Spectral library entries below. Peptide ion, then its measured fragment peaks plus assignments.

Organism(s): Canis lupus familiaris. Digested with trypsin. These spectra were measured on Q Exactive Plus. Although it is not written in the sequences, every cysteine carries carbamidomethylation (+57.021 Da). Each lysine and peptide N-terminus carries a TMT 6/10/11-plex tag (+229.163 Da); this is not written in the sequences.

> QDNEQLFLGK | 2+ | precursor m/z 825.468
100.104, int 4
101.072, int 6 [immonium Q]
102.055, int 4 [immonium E]
110.072, int 18
120.081, int 13 [immonium F]
136.076, int 20
138.055, int 4
158.093, int 4
173.150, int 6
175.119, int 10
175.156, int 4
176.160, int 10
186.153, int 6
188.160, int 11
230.170, int 100 [intact tag]
237.169, int 4
247.197, int 4
248.180, int 8
330.234, int 11 [a1]
335.121, int 4
344.253, int 3
358.228, int 18 [b1]
376.276, int 29 [y1]
386.272, int 4
433.297, int 37 [y2]
458.283, int 6
473.259, int 34 [b2]
473.331, int 43
546.379, int 18 [y3]
569.297, int 5 [b3-H2O]
572.398, int 4
586.339, int 3
587.294, int 7 [b3]
633.814, int 3
647.811, int 6
688.346, int 7 [a4]
693.451, int 21 [y4]
716.340, int 18 [b4]
733.377, int 4
754.856, int 10
806.528, int 8 [y5]
807.548, int 4
814.524, int 3
816.397, int 7
816.956, int 14 [parent-NH3++]
819.385, int 5
844.400, int 24 [b5]
847.397, int 3
848.396, int 4
861.407, int 3
870.420, int 3
929.503, int 6
934.596, int 5 [y6]
957.483, int 18 [b6]
1076.570, int 5
1104.555, int 16 [b7]
1177.675, int 7 [y8]
1178.694, int 4
1217.631, int 7 [b8]
1292.707, int 7 [y9]
1476.779, int 4
1491.799, int 8
1492.791, int 16
1495.813, int 8
Confidence: 99%

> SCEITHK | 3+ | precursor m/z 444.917
101.071, int 2
102.055, int 18 [immonium E]
110.072, int 56 [immonium H]
116.017, int 5
149.045, int 19
156.077, int 4
167.055, int 29
167.093, int 2
175.156, int 3
183.113, int 2
188.160, int 3
195.087, int 2
219.154, int 3
223.064, int 3
225.043, int 12
229.167, int 2
230.170, int 41 [intact tag]
234.168, int 2
239.115, int 4 [internal-TH]
248.182, int 10
256.670, int 2
257.171, int 26 [y2++]
289.207, int 2 [a1]
302.651, int 2
307.695, int 6 [y3++]
313.243, int 2
317.202, int 7 [b1]
324.986, int 6
331.217, int 2
331.255, int 2
334.228, int 5
341.017, int 13
342.997, int 9
345.196, int 2
356.212, int 4
359.028, int 100
359.211, int 5
375.274, int 3
376.276, int 60 [y1]
386.223, int 5
410.708, int 3
430.782, int 4
431.286, int 5
438.914, int 3 [parent-H2O+++]
449.238, int 6 [a2]
475.344, int 7
477.233, int 22 [b2]
487.270, int 6
513.335, int 23 [y2]
573.320, int 2
577.286, int 2
578.281, int 20 [a3]
588.309, int 2
596.373, int 2 [y3-H2O]
601.313, int 4
605.289, int 5
606.276, int 47 [b3]
614.382, int 12 [y3]
691.363, int 4 [a4]
719.358, int 8 [b4]
730.360, int 2
776.390, int 3
802.399, int 3 [b5-H2O]
820.410, int 6 [b5]
Confidence: 99%